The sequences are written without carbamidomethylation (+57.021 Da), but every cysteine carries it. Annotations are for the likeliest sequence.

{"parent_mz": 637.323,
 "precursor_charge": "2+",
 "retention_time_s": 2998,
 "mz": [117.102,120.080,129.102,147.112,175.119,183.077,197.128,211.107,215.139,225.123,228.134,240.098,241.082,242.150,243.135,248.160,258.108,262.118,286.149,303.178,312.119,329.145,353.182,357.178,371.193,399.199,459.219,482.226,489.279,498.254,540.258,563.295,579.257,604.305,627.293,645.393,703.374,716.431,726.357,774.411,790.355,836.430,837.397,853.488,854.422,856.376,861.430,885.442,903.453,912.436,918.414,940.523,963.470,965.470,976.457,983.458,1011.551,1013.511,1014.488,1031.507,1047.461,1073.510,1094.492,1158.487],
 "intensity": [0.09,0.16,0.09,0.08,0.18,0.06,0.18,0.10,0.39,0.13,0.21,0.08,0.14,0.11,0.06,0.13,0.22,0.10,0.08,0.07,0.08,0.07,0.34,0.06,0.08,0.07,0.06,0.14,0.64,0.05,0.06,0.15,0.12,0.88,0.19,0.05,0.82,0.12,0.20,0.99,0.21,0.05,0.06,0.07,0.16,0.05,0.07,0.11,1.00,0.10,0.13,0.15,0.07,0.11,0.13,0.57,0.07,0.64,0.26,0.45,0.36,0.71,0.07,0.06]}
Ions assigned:
y1	175.119
y2	303.178
y4	489.279
y5	604.305
y6	703.374
y7	774.411
y8	903.453
y9	1031.507
b2	243.135
b3	371.193
y2-NH3	286.149
y8-H2O	885.442
y9-H2O	1013.511
y9-NH3	1014.488
b2-H2O	225.123
b3-H2O	353.182
b4-H2O	482.226
a2	215.139
VQ internal	228.134
QE-H2O internal	240.098
LQ internal	242.150
QE internal	258.108
QEA internal	329.145
Top candidate: ELQEAVDSVQR
Assignment confidence: 99%
Modified residues: none; Elemental formula: C52H88N16O21; Explained intensity: 59%; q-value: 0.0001; Observed mass: 1272.631 Da

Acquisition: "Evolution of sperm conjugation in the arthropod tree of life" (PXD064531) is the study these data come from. Sample details: organism: Cuerna striata; material: spermatostyles (pooled from several males); extract: SDS-PAGE gel slice, in-gel tryptic digest; fraction: gel slice 3. Peptides were produced with trypsin as the protease. Data were collected on Orbitrap Fusion Lumos.